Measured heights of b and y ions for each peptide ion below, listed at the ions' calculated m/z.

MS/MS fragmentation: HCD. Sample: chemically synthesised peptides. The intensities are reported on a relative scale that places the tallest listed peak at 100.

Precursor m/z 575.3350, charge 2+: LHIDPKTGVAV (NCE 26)
118.086: 12 "y1"; 189.123: 14 "y2";
251.150: 100 "b2"; 364.234: 35 "b3";
479.261: 40 "b4"; 481.277: 10 "b9^2+";
516.795: 10 "b10^2+"; 518.793: 49 "y10^2+";
671.409: 89 "y7"; 786.436: 22 "y8";
899.520: 66 "y9"; 961.547: 10 "b9"

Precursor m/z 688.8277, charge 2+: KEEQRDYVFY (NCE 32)
182.081: 46 "y1"; 258.145: 8 "b2";
329.150: 87 "y2"; 387.187: 5 "b3";
393.691: 27 "b6^2+"; 475.222: 61 "b7^2+";
524.757: 100 "b8^2+"; 591.281: 2 "y4";
598.291: 53 "b9^2+"; 671.347: 8 "b5";
786.374: 31 "b6"; 862.409: 11 "y6";
949.437: 49 "b7"; 990.468: 19 "y7";
1048.506: 98 "b8"; 1119.510: 34 "y8";
1195.574: 16 "b9"; 1248.553: 36 "y9"

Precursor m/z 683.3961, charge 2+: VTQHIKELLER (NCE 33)
175.119: 38 "y1"; 201.123: 14 "b2";
417.246: 4 "y3"; 466.241: 28 "b4";
519.309: 50 "y8^2+"; 530.330: 20 "y4";
579.325: 17 "b5"; 583.338: 9 "y9^2+";
633.862: 47 "y10^2+"; 659.372: 28 "y5";
787.467: 100 "y6"; 900.551: 69 "y7";
1037.610: 47 "y8"; 1165.669: 5 "y9"

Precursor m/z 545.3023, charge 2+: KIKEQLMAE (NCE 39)
148.060: 100 "y1"; 219.098: 77 "y2";
242.186: 10 "b2"; 314.195: 2 "b5^2+";
350.138: 5 "y3"; 370.281: 6 "b3";
370.737: 6 "b6^2+"; 436.257: 3 "b7^2+";
627.382: 11 "b5"; 740.466: 21 "b6";
848.418: 4 "y7"; 871.507: 10 "b7"

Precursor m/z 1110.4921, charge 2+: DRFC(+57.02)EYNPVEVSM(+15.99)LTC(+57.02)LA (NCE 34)
203.139: 6 "y2"; 272.135: 6 "b2";
363.170: 27 "y3"; 419.204: 4 "b3";
464.217: 12 "y4"; 579.234: 6 "b4";
591.256: 18 "b9^2+"; 655.777: 32 "b10^2+";
705.311: 13 "b11^2+"; 708.277: 21 "b5";
724.337: 3 "y6"; 748.827: 6 "b12^2+";
811.369: 5 "y7"; 822.345: 4 "b13^2+";
871.340: 27 "b6"; 929.411: 3 "b15^2+";
985.383: 100 "b7"; 1039.480: 2 "y9";
1082.436: 3 "b8"; 1181.504: 34 "b9";
1235.601: 2 "y11"; 1310.547: 48 "b10";
1409.615: 23 "b11"; 1496.647: 3 "b12"